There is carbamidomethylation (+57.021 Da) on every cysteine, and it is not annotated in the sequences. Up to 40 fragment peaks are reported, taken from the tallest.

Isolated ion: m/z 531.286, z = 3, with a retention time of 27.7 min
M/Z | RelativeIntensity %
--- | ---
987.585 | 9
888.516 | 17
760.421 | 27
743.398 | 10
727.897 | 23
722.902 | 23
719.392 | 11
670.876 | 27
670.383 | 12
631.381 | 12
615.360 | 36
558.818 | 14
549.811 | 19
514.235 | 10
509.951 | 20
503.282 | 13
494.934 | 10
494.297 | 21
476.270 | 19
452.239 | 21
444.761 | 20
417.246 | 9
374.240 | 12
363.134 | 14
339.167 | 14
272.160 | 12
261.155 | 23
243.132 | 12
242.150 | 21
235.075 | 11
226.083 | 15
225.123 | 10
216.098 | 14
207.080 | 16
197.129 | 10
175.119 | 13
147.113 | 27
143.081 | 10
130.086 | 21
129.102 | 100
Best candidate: M[Oxidation]SQLEVKEKELNK, 99%
PTMs: oxidation on M1
Formula: C67H118N18O24S
Monoisotopic mass: 1590.8287 Da
Cleavages seen: 12 of 12
Protein's organism: Homo sapiens
Precursor neutral mass: 1590.836 Da
Stretches of unproven order: none
Fragment assignments:
129.102  y1-H2O
130.086  y1-NH3
147.113  y1
207.080  a2
216.098  internal SQ
235.075  b2
242.150  internal QL
261.155  y2
363.134  b3
374.240  y3
444.761  y7²⁺
494.297  y8²⁺
503.282  y4
509.951  precursor-CH4SO³⁺
549.811  y9-H2O²⁺
558.818  y9²⁺
615.360  y10²⁺
631.381  y5
670.383  y11-H2O²⁺
670.876  y11-NH3²⁺
722.902  y12²⁺
743.398  y6-NH3
760.421  y6
888.516  y7
987.585  y8

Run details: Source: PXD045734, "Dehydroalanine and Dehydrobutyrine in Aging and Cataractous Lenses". organism=Homo sapiens. Sample conditions: material: lens fiber cells; extract: urea-insoluble fraction; lens region: cortex. Proteolysis: trypsin. Run on Q Exactive, fragmented with HCD.